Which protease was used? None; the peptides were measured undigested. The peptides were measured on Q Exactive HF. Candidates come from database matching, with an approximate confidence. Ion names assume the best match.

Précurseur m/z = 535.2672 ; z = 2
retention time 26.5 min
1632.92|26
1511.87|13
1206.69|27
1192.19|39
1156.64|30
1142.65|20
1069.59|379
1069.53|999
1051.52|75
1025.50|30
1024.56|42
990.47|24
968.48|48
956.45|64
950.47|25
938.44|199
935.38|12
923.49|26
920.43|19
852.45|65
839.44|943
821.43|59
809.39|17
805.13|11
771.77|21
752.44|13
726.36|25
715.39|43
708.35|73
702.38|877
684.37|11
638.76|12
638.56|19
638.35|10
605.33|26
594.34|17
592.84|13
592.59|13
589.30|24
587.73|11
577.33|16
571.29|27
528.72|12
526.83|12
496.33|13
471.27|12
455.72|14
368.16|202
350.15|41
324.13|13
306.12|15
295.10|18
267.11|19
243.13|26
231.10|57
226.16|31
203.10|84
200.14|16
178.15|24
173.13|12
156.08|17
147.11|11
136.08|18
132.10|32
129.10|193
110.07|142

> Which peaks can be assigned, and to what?
ion	m/z
precursor	1069.53
y7	839.44
y6	702.38
b3	368.16
b8	938.44
immonium H	110.07
a2	203.10
b6	708.35
y7-H2O	821.43
b2	231.10
y8	968.48
b3-H2O	350.15
y1	132.10
internal-PRSTE	571.29
y2-H2O	243.13
y5	605.33
y8-H2O	950.47
b8-H2O	920.43
internal-EH	267.11
b7	809.39
y6-H2O	684.37

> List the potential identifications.
TEHPRSTEL
Estimated probability: 0.99

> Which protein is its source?
Protein SCAF11 (SCAF11, Q99590), residues 689 to 697.

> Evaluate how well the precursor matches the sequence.
With a calculated m/z of 535.2673, the error comes to -0.1 ppm.